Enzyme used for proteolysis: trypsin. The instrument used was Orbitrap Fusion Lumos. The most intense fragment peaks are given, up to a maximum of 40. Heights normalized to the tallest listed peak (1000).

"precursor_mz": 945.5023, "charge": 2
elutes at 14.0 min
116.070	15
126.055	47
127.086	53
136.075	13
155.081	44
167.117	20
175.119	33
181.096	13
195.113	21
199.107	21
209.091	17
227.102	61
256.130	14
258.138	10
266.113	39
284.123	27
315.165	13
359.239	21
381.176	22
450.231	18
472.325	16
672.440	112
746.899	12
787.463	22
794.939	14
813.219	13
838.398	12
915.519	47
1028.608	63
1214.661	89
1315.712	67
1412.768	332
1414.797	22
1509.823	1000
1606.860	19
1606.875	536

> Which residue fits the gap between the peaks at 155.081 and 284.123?
With a residue mass of 129.043, glutamate (E) matches the gap of 129.042.

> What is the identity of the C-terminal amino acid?
Residue: arginine (R).

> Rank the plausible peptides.
GPEPPPTGELQDSILALR
Certainty: very high, 99%
Also possible: none found

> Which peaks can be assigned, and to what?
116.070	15 n/a
126.055	47 n/a
127.086	53 a2
136.075	13 n/a
155.081	44 b2
167.117	20 int(PP-CO)
175.119	33 y1
181.096	13 int(PT-H2O)
195.113	21 int(PP)
199.107	21 int(PT)
209.091	17 int(PE-H2O)
227.102	61 int(PE)
256.130	14 a3
258.138	10 n/a
266.113	39 b3-H2O
284.123	27 b3
315.165	13 n/a
359.239	21 y3
381.176	22 b4
450.231	18 int(PPPTG)
472.325	16 y4
672.440	112 y6
746.899	12 y14-NH3 2+
787.463	22 y7
794.939	14 y15-H2O 2+
813.219	13 n/a
838.398	12 n/a
915.519	47 y8
1028.608	63 y9
1214.661	89 y11
1315.712	67 y12
1412.768	332 y13
1414.797	22 n/a
1509.823	1000 y14
1606.860	19 n/a
1606.875	536 y15